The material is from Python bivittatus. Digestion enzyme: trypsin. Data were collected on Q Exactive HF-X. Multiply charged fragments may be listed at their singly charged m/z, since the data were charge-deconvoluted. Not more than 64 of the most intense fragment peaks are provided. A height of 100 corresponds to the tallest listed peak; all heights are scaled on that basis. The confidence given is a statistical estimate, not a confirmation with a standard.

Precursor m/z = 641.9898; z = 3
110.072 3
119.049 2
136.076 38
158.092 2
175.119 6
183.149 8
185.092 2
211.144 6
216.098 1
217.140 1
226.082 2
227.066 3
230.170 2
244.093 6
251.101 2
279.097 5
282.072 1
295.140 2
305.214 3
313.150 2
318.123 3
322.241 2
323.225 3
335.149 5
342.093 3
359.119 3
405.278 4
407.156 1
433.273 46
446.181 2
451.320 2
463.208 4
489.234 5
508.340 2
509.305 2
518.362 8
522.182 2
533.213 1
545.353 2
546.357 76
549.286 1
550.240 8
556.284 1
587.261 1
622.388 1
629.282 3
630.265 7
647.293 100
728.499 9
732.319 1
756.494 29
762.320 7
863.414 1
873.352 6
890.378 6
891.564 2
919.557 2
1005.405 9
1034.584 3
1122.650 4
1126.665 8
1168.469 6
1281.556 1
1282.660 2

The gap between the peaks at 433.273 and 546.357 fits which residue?
The step is 113.084; leucine or isoleucine (L/I) has residue mass 113.084 and matches it.

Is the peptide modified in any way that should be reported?
Yes. Modification list: a TMTpro tag on the N-terminus and carbamidomethylation on C12.

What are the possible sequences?
[TMTpro]-QLPLYDQDPSQC[Carbamidomethyl]R (prob. 99%)

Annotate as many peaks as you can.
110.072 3 unassigned
119.049 2 unassigned
136.076 38 immonium Y
158.092 2 y(1)-NH3
175.119 6 y(1)
183.149 8 int. LP-CO
185.092 2 int. PS
211.144 6 int. LP
216.098 1 int. SQ
217.140 1 unassigned
226.082 2 unassigned
227.066 3 unassigned
230.170 2 unassigned
244.093 6 int. DQ
251.101 2 int. YD-CO
279.097 5 int. YD
282.072 1 unassigned
295.140 2 int. PSQ-H2O
305.214 3 intact tag
313.150 2 int. PSQ
318.123 3 y(2)-NH3
322.241 2 unassigned
323.225 3 unassigned
335.149 5 y(2)
342.093 3 unassigned
359.119 3 int. DQD
405.278 4 a(1)
407.156 1 int. YDQ
433.273 46 b(1)
446.181 2 y(3)-NH3
451.320 2 unassigned
463.208 4 y(3)
489.234 5 int. PLYD
508.340 2 unassigned
509.305 2 unassigned
518.362 8 a(2)
522.182 2 int. YDQD
533.213 1 y(4)-NH3
545.353 2 unassigned
546.357 76 b(2)
549.286 1 unassigned
550.240 8 y(4)
556.284 1 unassigned
587.261 1 unassigned
622.388 1 unassigned
629.282 3 y(5)-H2O
630.265 7 y(5)-NH3
647.293 100 y(5)
728.499 9 a(4)
732.319 1 int. PLYDQD
756.494 29 b(4)
762.320 7 y(6)
863.414 1 unassigned
873.352 6 y(7)-NH3
890.378 6 y(7)
891.564 2 a(5)
919.557 2 b(5)
1005.405 9 y(8)
1034.584 3 b(6)
1122.650 4 unassigned
1126.665 8 unassigned
1168.469 6 y(9)
1281.556 1 y(10)
1282.660 2 unassigned

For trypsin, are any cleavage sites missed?
No.

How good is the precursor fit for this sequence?
The theoretical value, m/z 641.9900, yields a relative error of -0.3 ppm.

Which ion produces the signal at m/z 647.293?
Peak m/z 647.293 -> y(5): the last 5 residues (PSQCR), charge 1+.

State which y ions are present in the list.
y1, y2, y3, y4, y5, y6, y7, y8, y9 and y10.